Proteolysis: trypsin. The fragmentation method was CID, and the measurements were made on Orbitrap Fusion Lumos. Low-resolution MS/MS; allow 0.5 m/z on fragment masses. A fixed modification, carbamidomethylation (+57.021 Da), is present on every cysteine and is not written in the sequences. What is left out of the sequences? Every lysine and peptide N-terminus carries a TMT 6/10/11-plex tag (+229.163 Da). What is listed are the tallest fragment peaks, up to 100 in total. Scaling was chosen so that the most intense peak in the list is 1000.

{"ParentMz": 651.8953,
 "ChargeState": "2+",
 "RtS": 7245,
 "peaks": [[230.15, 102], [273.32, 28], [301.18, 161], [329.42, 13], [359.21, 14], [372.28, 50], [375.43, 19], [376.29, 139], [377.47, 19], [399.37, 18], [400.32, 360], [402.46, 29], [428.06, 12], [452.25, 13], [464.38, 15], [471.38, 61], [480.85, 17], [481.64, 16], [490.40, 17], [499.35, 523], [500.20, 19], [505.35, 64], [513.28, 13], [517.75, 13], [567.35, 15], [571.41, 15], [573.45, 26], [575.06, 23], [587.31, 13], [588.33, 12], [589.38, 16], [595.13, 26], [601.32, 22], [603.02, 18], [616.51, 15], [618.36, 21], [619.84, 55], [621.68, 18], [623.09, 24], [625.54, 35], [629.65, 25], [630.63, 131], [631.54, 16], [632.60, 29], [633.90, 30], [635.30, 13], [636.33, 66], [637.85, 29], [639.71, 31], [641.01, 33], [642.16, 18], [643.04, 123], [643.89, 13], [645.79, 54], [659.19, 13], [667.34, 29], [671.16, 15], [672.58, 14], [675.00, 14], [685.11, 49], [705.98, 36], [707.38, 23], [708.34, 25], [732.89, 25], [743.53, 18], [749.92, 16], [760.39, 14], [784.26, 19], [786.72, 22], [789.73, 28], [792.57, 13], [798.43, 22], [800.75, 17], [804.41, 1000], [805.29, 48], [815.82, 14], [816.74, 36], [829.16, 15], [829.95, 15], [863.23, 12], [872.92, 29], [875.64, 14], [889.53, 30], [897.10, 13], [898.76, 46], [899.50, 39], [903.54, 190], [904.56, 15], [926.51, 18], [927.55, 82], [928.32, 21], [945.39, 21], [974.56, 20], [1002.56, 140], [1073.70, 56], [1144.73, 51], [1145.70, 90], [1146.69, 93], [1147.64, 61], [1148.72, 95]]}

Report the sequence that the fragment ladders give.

A neutral mass of 1301.776 Da follows from the precursor at m/z 651.8953 with charge 2+.

Series: y; read from: C-terminus; start: water plus a proton (19.018):
y1 376.29: +357.27 = K(+229.16)
y2 505.35: +129.06 = E
y3 636.33: +130.98 = M
y4 707.38: +71.05 = A
y5 804.41: +97.03 = P
y6 903.54: +99.13 = V
y7 1002.56: +99.02 = V
From the last y ion to the intact peptide (MH+): 300.22 = A with the terminal +229.16

From a start of one proton (1.007), the b ions read from the N-terminal end:
b1 301.18: +300.17 = A with the terminal +229.16
b2 400.32: +99.14 = V
b3 499.35: +99.03 = V
b5 667.34: +167.99 = a gap that may be A + P (this step gives no order)
b6 798.43: +131.09 = M
b7 927.55: +129.12 = E
Mass difference, last b ion to MH+ minus H2O: 357.22 = K(+229.16)

We match the spectrum to AVVPAMEK, calculated mass 1301.778 Da.

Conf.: firm, 99%
Fragment assignments:
ion	m/z
a1	273.32
b1	301.18
a2	372.28
y1	376.29
y1 isotope	377.47
b2	400.32
a3	471.38
b3	499.35
b3 isotope	500.20
y2	505.35
y3-H2O	618.36
y3	636.33
prec-H2O 2+	643.04
b5	667.34
y4	707.38
b6	798.43
y5	804.41
y5 isotope	805.29
a7	899.50
y6	903.54
y6 isotope	904.56
b7	927.55
y7	1002.56